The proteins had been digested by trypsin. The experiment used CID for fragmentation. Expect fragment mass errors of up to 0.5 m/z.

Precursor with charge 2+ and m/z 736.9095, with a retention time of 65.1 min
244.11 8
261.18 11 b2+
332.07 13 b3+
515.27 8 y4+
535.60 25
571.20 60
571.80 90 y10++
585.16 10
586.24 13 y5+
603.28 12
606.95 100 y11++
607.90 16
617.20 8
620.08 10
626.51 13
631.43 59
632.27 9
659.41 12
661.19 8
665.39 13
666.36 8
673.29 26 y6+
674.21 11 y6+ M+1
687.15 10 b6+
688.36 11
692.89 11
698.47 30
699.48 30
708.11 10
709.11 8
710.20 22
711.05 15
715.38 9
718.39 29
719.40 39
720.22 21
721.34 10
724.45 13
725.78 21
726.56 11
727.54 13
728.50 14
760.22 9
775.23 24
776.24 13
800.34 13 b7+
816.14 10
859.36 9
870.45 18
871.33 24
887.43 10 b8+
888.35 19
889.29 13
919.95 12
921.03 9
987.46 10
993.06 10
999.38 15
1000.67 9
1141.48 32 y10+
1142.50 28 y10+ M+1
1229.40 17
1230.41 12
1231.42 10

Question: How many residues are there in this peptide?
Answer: Its length is 13 residues.

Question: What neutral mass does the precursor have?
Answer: 1471.804 Da; that is (m/z − 1.00728) times 2.

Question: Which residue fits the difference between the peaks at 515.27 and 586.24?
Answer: Delta = 70.97; match: alanine (A) (residue mass 71.04).

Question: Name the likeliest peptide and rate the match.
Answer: LFAPEEISAQVLR
Reliability: 99%